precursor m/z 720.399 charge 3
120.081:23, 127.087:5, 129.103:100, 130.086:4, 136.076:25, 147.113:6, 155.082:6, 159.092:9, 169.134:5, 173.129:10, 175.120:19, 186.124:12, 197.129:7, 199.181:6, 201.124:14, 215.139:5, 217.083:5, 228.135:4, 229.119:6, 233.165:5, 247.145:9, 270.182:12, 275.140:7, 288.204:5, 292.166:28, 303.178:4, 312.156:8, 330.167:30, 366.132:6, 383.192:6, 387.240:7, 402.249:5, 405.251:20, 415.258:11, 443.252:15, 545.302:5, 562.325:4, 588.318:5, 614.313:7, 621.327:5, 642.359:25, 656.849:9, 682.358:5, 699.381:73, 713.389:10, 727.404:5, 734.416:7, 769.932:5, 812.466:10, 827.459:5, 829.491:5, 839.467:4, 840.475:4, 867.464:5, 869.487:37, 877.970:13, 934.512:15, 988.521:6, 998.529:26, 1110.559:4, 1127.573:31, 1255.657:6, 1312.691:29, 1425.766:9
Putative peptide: YKITDIIGKEEGIGPE(me)NLR (prob. 90%)
Chemical formula: C96H159N25O31; Explained intensity: 68%; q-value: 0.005; Measured neutral mass: 2158.175 Da
Peak assignments:
120.081:23 n/a, 127.087:5 int. GP-CO, 129.103:100 n/a, 130.086:4 n/a, 136.076:25 imm. Y, 147.113:6 n/a, 155.082:6 int. GP, 159.092:9 n/a, 169.134:5 n/a, 173.129:10 n/a, 175.120:19 y1, 186.124:12 int. GK, 197.129:7 int. IT-H2O, 199.181:6 n/a, 201.124:14 int. DI-CO, 215.139:5 int. IT, 217.083:5 int. TD, 228.135:4 int. NL, 229.119:6 int. DI, 233.165:5 n/a, 247.145:9 n/a, 270.182:12 n/a, 275.140:7 b2-NH3, 288.204:5 y2, 292.166:28 b2, 303.178:4 n/a, 312.156:8 int. ITD-H2O, 330.167:30 int. ITD, 366.132:6 n/a, 383.192:6 n/a, 387.240:7 b3-H2O, 402.249:5 y3, 405.251:20 b3, 415.258:11 n/a, 443.252:15 int. ITDI, 545.302:5 y4, 562.325:4 n/a, 588.318:5 n/a, 614.313:7 n/a, 621.327:5 b5, 642.359:25 y5, 656.849:9 y12++, 682.358:5 y6-NH3, 699.381:73 y6, 713.389:10 y13++, 727.404:5 n/a, 734.416:7 b6, 769.932:5 y14++, 812.466:10 y7, 827.459:5 n/a, 829.491:5 b7-H2O, 839.467:4 n/a, 840.475:4 n/a, 867.464:5 n/a, 869.487:37 y8, 877.970:13 y16++, 934.512:15 y17++, 988.521:6 n/a, 998.529:26 y9, 1110.559:4 n/a, 1127.573:31 y10, 1255.657:6 y11, 1312.691:29 y12, 1425.766:9 y13

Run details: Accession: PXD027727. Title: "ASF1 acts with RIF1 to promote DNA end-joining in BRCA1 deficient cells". This sample is of Homo sapiens origin. Recorded for this sample: strain: HEK293T; material: cells; genotype: SFB tag knock-in at endogenous RIF1 N-terminus; treatment: bait: SFB-RIF1; extract: soluble fraction, tandem affinity purification. Cleaved with trypsin. Setup: Q Exactive HF, HCD.